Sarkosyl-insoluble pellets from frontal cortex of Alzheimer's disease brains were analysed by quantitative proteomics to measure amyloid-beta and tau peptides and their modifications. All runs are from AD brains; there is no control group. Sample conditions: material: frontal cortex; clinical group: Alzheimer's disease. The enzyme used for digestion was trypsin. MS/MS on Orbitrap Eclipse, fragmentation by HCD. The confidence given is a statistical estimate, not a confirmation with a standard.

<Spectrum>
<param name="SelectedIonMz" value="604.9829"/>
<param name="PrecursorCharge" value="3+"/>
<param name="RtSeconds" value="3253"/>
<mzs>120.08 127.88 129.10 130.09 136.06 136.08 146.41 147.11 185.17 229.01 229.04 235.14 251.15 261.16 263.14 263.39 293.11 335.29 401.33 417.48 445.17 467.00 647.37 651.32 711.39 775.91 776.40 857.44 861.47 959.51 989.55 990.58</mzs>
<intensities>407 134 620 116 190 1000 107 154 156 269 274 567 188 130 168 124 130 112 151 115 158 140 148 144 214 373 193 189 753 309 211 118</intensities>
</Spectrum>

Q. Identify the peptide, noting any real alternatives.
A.
  VYEEGFVKPLTTSTNK	99%

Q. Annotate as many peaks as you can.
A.
- imm(F), 120.08
- y1-H2O, 129.10
- y1-NH3, 130.09
- imm(Y), 136.08
- y1, 147.11
- a2, 235.14
- y2, 261.16
- b2, 263.14
- internal YE, 293.11
- y6, 651.32
- y13 2+, 711.39
- y14 2+, 775.91
- y15 2+, 857.44
- y8, 861.47
- y9, 989.55

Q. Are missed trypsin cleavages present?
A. No missed sites.